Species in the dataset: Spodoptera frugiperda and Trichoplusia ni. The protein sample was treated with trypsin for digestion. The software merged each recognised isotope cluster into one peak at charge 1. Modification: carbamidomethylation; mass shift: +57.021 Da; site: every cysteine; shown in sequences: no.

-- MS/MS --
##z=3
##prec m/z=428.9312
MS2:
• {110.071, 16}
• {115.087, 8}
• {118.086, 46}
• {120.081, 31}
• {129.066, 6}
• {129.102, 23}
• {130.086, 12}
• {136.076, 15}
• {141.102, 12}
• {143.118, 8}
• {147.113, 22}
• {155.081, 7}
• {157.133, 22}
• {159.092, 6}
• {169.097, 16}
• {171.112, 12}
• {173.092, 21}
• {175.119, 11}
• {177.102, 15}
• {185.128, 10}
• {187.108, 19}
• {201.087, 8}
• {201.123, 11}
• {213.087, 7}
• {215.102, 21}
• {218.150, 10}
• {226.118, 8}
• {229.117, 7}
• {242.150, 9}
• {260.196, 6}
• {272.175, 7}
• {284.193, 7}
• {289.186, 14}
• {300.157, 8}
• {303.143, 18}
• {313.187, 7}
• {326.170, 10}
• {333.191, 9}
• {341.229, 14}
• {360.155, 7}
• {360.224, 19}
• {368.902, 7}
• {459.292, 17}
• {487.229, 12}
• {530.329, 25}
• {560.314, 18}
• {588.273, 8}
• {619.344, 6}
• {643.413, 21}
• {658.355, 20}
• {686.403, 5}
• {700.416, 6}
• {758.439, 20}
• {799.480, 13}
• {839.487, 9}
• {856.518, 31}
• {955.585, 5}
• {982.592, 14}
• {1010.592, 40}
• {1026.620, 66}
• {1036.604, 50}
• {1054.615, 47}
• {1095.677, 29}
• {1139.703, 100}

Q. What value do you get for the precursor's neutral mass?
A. Result 1283.772 Da; calc: (m/z − 1.00728) × 3.

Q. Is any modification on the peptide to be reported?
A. Modifications to report: none.

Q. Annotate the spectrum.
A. 118.086 is y1 | 185.128 is b2 | 341.229 is b3 | 700.416 is b6 | 856.518 is b7 | 1054.615 is b9 | 839.487 is b7-NH3 | 1036.604 is b9-H2O | 157.133 is a2 | 1026.620 is a9 | 136.076 is imm. Y

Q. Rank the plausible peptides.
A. AIRPVYRPTIV
Certainty: firm

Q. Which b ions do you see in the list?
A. b2, b3, b6, b7 and b9.